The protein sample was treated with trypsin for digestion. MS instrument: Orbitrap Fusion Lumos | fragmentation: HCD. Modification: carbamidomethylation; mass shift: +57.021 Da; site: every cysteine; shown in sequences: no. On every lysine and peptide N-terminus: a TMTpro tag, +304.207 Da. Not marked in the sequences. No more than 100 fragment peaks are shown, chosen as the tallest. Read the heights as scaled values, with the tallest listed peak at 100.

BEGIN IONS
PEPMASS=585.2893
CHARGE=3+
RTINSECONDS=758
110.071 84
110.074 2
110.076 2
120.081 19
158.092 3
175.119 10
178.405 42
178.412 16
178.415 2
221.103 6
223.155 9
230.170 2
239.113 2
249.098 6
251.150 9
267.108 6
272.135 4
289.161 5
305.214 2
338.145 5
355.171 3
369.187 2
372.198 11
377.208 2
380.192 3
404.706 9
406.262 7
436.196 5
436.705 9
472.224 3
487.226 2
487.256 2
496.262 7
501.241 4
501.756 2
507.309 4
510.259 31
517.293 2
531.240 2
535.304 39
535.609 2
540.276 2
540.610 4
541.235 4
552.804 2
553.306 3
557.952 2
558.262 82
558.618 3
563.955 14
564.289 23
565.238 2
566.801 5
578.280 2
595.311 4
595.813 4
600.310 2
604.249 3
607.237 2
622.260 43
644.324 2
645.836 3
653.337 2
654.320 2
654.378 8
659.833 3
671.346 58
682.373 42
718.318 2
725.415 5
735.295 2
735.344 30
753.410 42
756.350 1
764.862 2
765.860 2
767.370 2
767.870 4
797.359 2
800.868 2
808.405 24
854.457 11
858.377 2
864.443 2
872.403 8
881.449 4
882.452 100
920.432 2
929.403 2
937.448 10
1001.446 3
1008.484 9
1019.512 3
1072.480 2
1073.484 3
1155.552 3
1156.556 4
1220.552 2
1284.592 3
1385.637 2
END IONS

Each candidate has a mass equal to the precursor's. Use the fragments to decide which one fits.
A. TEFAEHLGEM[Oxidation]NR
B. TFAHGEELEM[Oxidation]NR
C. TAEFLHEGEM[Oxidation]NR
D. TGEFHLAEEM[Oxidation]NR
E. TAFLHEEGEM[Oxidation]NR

Option A: TEFAEHLGEM[Oxidation]NR. Matches (b and y ions) = 20 for A, 7 for B, 11 for C, 7 for D and 9 for E.

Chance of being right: 99%
Identified fragments: b5 882.452 | Imm-H 110.071 | y5-CH4SO 558.262 | y6-CH4SO 671.346 | y5 622.260 | b4 753.410 | b3 682.373 | b2 535.304 | b6 2+ 510.259 | y6 735.344 | y7-CH4SO 808.405 | prec-CH4SO 3+ isotope 564.289 | Imm-F 120.081 | prec-CH4SO 3+ 563.955 | a5 854.457 | y3-CH4SO 372.198 | y1 175.119 | y8-CH4SO 937.448 | y7-CH4SO 2+ 404.706 | y7 2+ 436.705 | internal-HL-CO 223.155 | internal-HL 251.150 | y9-CH4SO 1008.484 | a3 654.378 | y7 872.403 | b1 406.262 | internal-EH-H2O 249.098 | internal-EH 267.108 | internal-AEH 338.145 | a4 725.415 | b7 2+ 566.801 | y2 289.161 | y3 436.196 | a2 507.309 | b8 2+ isotope 595.813 | y2-NH3 272.135 | b8 2+ 595.311 | y4-CH4SO 501.241 | y1-NH3 158.092 | y11-CH4SO 1284.592 | y8 1001.446 | b9 2+ 659.833 | b6 1019.512 | y5-H2O 604.249 | y10-CH4SO 1155.552 | internal-EHL 380.192 | y9 isotope 1073.484 | b2-H2O 517.293 | y4 565.238 | y9 1072.480 | b5-H2O 864.443 | internal-EH-CO 239.113 | intact tag 305.214 | y6-NH3 718.318